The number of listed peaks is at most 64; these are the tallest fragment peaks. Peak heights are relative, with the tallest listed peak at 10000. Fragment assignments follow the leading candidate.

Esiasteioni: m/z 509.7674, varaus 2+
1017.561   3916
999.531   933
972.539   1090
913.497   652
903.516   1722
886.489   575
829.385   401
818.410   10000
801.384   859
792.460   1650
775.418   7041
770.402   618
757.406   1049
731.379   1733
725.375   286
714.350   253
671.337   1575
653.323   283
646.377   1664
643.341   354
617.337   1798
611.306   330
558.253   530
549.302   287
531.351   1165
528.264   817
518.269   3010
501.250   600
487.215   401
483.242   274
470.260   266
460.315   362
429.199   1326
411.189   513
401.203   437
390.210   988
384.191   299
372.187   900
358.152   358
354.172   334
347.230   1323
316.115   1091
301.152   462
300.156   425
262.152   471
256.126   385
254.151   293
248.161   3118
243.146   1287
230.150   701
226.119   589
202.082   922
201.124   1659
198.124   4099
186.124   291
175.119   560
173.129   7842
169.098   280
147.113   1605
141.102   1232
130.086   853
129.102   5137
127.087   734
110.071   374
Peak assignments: 173.129 (a2), 175.119 (y1), 201.124 (b2), 262.152 (y2), 301.152 (internal SNV), 384.191 (b4-H2O), 390.210 (y3), 501.250 (p-NH3²⁺), 518.269 (y4), 617.337 (y5), 714.350 (y6-NH3), 731.379 (y6), 801.384 (y7-NH3), 818.410 (y7)
Best hit: SISNVQQSR - high, 99%
Modified residues: none | Calculated mass: 1017.5203 Da | Mass error: -0.1 ppm | Intensity explained: 35% | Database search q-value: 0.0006 | Taxon: Mus musculus | Cleavage: one end was not made by the enzyme | Stretches of unproven order: S1-I2

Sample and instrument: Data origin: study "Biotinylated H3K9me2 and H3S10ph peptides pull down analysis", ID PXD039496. The specimen is from Mus musculus. Recorded for this sample: strain: EGFP-SSC cell line; material: spermatogonial stem cell lysate; treatment: H3S10ph peptide bait; time: 48 h differentiation co-culture; extract: biotin-streptavidin peptide pull-down, on-bead digest. The protein sample was treated with trypsin for digestion. MS/MS acquired on Orbitrap Fusion Lumos. Fragment peaks have been charge-reduced to 1+ wherever their charge could be determined.